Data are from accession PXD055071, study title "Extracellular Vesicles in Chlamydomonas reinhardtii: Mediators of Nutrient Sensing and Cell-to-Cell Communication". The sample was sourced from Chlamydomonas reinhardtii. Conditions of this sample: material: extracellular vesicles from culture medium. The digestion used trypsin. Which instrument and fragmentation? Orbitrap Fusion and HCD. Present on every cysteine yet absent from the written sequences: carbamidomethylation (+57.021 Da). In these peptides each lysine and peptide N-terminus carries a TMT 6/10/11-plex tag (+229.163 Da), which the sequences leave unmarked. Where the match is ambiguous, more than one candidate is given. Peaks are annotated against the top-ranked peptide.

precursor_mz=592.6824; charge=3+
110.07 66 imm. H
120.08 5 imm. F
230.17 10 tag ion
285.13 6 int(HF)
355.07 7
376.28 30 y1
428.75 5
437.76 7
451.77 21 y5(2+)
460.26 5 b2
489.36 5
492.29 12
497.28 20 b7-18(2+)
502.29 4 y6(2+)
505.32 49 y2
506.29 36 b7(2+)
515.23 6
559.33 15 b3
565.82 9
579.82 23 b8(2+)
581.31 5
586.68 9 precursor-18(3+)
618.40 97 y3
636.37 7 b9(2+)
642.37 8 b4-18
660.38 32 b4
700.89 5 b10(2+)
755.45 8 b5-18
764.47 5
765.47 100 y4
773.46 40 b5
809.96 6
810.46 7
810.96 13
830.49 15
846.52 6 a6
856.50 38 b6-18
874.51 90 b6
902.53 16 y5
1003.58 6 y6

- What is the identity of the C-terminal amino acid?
  Lysine (K)

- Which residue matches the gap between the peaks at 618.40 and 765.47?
  gap=147.07; residue=phenylalanine (F); residue mass=147.07

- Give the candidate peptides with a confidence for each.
  ETVTLTHFLEK - firm

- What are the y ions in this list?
  y1, y2, y3, y4, y5 and y6.

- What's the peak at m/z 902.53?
  mz=902.53; ion=y5; description=the last 5 residues (HFLEK), charge 1+

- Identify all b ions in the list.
  b2, b3, b4, b5, b6, b7, b8, b9 and b10.

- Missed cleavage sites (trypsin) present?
  Missed sites: 0.